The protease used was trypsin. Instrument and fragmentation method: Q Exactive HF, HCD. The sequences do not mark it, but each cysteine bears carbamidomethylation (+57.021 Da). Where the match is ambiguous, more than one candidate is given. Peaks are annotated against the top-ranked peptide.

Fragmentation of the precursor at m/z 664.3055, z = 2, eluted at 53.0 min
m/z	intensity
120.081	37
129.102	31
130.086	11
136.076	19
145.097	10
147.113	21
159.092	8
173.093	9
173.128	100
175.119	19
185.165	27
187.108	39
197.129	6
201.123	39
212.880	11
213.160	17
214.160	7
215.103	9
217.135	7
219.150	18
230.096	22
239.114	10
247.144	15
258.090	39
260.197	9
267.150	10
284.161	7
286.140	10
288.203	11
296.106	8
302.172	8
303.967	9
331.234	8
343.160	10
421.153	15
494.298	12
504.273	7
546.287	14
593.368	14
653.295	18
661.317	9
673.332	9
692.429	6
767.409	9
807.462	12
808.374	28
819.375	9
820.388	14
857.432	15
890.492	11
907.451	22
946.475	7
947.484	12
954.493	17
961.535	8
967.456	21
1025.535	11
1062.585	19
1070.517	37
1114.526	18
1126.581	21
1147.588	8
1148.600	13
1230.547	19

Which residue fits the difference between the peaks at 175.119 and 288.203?
Gap 113.084: leucine or isoleucine (L/I), residue mass 113.084.

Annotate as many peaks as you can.
y_1 (175.119), y_2 (288.203), y_4 (546.287), y_5 (661.317), y_7 (907.451), y_8 (1070.517), y_9 (1230.547), b_2 (258.090), b_3 (421.153), a_2 (230.096), immonium F (120.081), immonium Y (136.076)

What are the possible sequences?
PCYVFDEELR [99%]

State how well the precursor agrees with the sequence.
That is an error of +3.8 ppm, since the calculated m/z is 664.3030.